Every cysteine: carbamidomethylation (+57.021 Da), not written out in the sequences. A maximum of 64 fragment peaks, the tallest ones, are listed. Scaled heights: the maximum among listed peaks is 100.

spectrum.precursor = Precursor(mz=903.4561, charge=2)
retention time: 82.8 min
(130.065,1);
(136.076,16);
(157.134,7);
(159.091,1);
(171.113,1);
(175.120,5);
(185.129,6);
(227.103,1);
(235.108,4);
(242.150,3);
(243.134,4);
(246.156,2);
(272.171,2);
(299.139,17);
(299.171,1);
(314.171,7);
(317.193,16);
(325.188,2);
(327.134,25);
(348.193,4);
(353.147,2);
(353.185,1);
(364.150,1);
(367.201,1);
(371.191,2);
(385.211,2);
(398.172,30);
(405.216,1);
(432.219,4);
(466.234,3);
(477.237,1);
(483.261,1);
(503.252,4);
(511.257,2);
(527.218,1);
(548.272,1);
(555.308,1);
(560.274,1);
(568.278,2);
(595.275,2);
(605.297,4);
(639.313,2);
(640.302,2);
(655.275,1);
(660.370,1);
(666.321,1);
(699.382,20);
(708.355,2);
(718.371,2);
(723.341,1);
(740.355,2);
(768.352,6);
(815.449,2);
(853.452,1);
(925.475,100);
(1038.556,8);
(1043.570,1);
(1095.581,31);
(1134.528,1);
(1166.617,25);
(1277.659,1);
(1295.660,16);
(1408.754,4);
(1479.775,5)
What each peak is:
imm Y	136.076
internal AL-CO	157.134
internal GL	171.113
y1	175.120
internal AL	185.129
internal PE	227.103
internal YA	235.108
internal AGL	242.150
internal LE	243.134
y2	246.156
a2	299.139
internal ALE	314.171
y3	317.193
b2	327.134
internal YAL	348.193
internal LEAG	371.191
internal ALEA	385.211
b3	398.172
y4	432.219
internal YALE	477.237
a4	483.261
y5	503.252
b4	511.257
b5	640.302
y7	699.382
b7	768.352
y9	925.475
y10	1038.556
y11	1095.581
y12	1166.617
y13-H2O	1277.659
y13	1295.660
y14	1408.754
y15	1479.775
Putative peptide: YYALEAGLPEPVADAAR
Match confidence: 0.99
Modified residues: none; Theoretical neutral mass: 1804.8996 Da; Mass error: -1.1 ppm; Protein's organism: Paracoccus denitrificans; Measured neutral mass: 1804.898 Da

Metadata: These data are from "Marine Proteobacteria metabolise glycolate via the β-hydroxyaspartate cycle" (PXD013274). Derived from Paracoccus denitrificans PD1222. Proteins were digested with trypsin. Instrument | Q Exactive.